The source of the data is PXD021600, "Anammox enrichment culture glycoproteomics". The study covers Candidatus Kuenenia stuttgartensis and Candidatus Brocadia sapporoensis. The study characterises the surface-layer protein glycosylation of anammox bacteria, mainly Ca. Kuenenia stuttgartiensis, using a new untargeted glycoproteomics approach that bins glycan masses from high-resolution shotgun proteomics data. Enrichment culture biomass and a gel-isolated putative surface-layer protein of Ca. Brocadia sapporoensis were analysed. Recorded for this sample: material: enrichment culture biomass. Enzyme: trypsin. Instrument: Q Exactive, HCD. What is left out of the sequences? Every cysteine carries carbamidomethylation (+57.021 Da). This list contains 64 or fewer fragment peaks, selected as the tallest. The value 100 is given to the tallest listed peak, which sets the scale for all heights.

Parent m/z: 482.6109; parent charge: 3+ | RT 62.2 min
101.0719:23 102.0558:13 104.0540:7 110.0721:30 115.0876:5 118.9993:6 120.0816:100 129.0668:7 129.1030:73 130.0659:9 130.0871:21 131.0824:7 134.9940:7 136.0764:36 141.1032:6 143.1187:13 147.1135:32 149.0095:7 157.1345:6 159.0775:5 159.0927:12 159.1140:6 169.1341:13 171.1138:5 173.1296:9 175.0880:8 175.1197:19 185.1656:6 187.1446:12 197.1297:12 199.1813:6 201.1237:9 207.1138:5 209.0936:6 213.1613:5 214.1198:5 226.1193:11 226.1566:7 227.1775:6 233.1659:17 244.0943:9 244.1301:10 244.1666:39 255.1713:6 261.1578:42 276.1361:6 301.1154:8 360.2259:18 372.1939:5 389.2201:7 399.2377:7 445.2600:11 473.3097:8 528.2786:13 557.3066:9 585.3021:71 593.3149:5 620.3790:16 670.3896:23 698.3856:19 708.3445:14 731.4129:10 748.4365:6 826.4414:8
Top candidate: RLEEGIQFLVNK (0.99)
Molecular formula: C65H108N18O19
Calculated monoisotopic mass: 1444.8038 Da
Error: +4.9 ppm
Matched intensity: 60%
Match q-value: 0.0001
Organism: Kuenenia stuttgartiensis
Neutral mass: 1444.811 Da
Residues the ladder does not order: R1-E3
Assignments:
  101.0719 Q immonium
  102.0558 E immonium
  120.0816 F immonium
  129.1030 y1-H2O
  130.0871 y1-NH3
  131.0824 y2^2
  143.1187 int(GI-CO)
  147.1135 y1
  171.1138 int(GI)
  185.1656 int(LV-CO)
  213.1613 int(LV)
  214.1198 int(VN)
  244.1301 y2-NH3
  261.1578 y2
  276.1361 int(QF)
  360.2259 y3
  389.2201 int(IQF)
  399.2377 b3
  473.3097 y4
  528.2786 b4
  557.3066 a5
  585.3021 b5
  620.3790 y5
  670.3896 a6
  698.3856 b6
  731.4129 y6-NH3
  748.4365 y6
  826.4414 b7